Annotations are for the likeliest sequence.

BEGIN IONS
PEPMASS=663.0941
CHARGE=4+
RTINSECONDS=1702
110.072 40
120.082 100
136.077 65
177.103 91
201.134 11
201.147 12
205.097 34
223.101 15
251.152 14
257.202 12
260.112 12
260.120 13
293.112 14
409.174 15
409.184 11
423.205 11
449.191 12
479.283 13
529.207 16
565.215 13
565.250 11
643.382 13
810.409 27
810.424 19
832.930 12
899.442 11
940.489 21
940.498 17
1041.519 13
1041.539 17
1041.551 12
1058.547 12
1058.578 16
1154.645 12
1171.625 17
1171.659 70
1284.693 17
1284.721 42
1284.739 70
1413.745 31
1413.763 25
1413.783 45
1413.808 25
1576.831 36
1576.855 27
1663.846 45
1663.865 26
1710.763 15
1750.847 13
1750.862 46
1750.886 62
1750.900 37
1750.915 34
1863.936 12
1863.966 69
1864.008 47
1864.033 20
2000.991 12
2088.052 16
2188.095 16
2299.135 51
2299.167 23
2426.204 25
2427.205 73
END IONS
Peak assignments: 110.072 [Imm-H]; 120.082 [Imm-F]; 136.077 [Imm-Y]; 177.103 [a2]; 205.097 [b2]; 251.152 [HL internal]; 293.112 [YE internal]; 899.442 [b8]; 940.498 [y7-NH3]; 1041.551 [y8-NH3]; 1058.578 [y8]; 1154.645 [y9-NH3]; 1171.659 [y9]; 1284.739 [y10]; 1413.783 [y11]; 1576.855 [y12]; 1663.865 [y13]; 1750.915 [y14]; 1864.008 [y15]; 2088.052 [y17]; 2299.167 [y19-H2O]; 2427.205 [y20-H2O]
Likeliest peptide: GFQQTSHLSSYEIITPWRLTRE
Probability correct: 90%
Mods: none; Explained intensity: 48%; Cleavages seen: 10 of 21; Order taken from the database: G1-F2, Q3-T5, S6-H7, T15-E22

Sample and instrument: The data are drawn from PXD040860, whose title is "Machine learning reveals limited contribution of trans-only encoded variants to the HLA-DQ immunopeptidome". Species of origin: Homo sapiens. Recorded for this sample: run type: fraction series; strain: IHW09084; material: HLA-homozygous B lymphoblastoid cells; medium: RPMI with 15% fetal bovine serum and sodium pyruvate; extract: HLA-DQ-bound peptides (SPVL3 antibody affinity eluate); fraction: RP-HPLC fraction 24. No digest: the peptides were measured without adding a protease. MS used: TripleTOF 5600.